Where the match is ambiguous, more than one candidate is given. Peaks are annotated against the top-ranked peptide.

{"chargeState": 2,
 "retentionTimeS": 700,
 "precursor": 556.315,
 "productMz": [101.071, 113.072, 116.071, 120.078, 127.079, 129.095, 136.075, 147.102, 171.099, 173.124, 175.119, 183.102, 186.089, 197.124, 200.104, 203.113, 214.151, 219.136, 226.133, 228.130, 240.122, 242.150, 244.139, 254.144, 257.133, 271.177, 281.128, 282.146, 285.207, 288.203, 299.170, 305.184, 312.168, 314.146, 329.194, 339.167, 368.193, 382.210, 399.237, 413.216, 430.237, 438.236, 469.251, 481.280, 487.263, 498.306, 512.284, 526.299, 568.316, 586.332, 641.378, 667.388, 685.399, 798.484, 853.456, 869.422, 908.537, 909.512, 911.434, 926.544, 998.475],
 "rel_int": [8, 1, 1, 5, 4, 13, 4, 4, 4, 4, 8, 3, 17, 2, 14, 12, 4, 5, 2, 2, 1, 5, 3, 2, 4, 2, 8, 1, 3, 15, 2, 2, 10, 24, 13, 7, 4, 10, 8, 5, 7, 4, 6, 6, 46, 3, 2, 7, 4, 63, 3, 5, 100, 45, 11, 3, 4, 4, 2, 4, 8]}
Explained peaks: y1 +R (175.12), y3 +PG (329.19), y4 +T (430.24), y5 +G (487.26), y6 +V (586.33), y7 +V (685.40), y8 +I (798.48), y9 +Q (926.54), b3 +GGA (186.09), b4 +Q (314.15), b6 +IV (526.30), y3-NH3 (312.17), y4-NH3 (413.22), y5-H2O (469.25), y6-H2O (568.32), y7-H2O (667.39), y9-H2O (908.54), y9-NH3 (909.51), a6 (498.31), int AQ (200.10), int QI (242.15), Imm-Q (101.07)
Sequence: GGAQIVVGTPGR
Chance of being right: 0.99
Other possibilities: n/a
Modifications: none
Monoisotopic mass: 1110.6146 Da
Explained intensity: 69%
Backbone bonds with an ion: 8 of 11
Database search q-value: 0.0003

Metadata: Digest: trypsin.